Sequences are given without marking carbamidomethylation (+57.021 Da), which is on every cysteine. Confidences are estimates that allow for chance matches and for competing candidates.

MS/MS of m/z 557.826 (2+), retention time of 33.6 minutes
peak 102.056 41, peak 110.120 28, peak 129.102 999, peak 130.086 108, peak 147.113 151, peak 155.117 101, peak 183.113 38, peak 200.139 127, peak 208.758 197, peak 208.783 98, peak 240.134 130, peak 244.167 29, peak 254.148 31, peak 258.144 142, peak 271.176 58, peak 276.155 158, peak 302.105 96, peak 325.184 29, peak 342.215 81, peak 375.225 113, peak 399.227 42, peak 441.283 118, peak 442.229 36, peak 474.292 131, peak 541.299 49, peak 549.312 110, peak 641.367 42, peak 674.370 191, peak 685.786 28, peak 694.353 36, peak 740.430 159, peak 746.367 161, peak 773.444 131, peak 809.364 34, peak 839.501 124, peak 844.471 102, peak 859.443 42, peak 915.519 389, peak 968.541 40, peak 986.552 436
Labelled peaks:
ion	m/z
imm. E	102.056
y1-H2O	129.102
y1-NH3	130.086
y1	147.113
b2-NH3	183.113
b2	200.139
b3-NH3	254.148
y2-H2O	258.144
b3	271.176
y2	276.155
b4-NH3	325.184
b4	342.215
y3	375.225
VAEV internal	399.227
b5	441.283
y4	474.292
precursor-NH3 2+	549.312
b7	641.367
y6	674.370
b8	740.430
y7	773.444
b9	839.501
y8	844.471
y9	915.519
b10	968.541
y10	986.552
Likeliest peptide: KAAAVAEVVEK
Conf.: secure, 99%
Runners-up: none close
Modifications: none
Chemical formula: C49H87N13O16
Species: Liquorilactobacillus hordei
Precursor neutral mass: 1113.637 Da
Order not shown by the fragments: A6-E7

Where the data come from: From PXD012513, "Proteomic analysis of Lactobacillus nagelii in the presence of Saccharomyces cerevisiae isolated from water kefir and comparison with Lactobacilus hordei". Label-free proteomics of water kefir lactic acid bacteria (Lactobacillus nagelii and Lactobacillus hordei) grown alone or in co-culture with Saccharomyces cerevisiae, to predict metabolic exchange between bacteria and yeast. Cultures were grown in water kefir medium for 10 h in triplicate; this dataset holds a single-culture L. hordei run. Conditions of this sample: organism: Liquorilactobacillus hordei; strain: TMW 1.1822; material: whole culture cells; treatment: none (single culture); time: 10 hour; medium: water kefir medium. The protease here was trypsin. Peptides were fragmented with HCD and the spectra were recorded on Q Exactive HF.